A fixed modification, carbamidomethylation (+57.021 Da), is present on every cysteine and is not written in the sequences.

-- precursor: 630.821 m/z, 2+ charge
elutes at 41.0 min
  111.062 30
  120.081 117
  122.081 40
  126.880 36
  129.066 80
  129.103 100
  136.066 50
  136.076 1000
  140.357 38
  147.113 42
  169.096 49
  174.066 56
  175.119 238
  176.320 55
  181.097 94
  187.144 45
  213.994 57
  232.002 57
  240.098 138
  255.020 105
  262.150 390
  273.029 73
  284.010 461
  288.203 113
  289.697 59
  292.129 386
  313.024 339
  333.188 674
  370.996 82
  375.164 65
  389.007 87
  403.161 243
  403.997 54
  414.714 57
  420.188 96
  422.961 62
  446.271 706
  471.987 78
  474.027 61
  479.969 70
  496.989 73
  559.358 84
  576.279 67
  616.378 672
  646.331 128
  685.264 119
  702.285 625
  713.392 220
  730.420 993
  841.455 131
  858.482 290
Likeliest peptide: (-17.03)-QQYQNGLLASR
Match confidence: secure, 99%
PTMs: cyclisation to pyroglutamate on the N-terminus | Formula: C54H85N17O18 | Calculated monoisotopic mass: 1259.6258 Da | Explained intensity: 70% | Cleavages seen: 9 of 10 | Protein's organism: Homo sapiens | Observed mass: 1259.627 Da | Residues the ladder does not order: Q1-Q2
Marked peaks: [(136.076, "Y immonium"), (175.119, "y1"), (240.098, "b2"), (262.150, "y2"), (292.129, "internal QY"), (333.188, "y3"), (375.164, "a3"), (403.161, "b3"), (420.188, "internal QYQ"), (446.271, "y4"), (559.358, "y5"), (616.378, "y6"), (702.285, "b6"), (713.392, "y7-NH3"), (730.420, "y7"), (841.455, "y8-NH3"), (858.482, "y8")]

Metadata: The material is from Homo sapiens. Protease used: trypsin. Precursors were fragmented using HCD.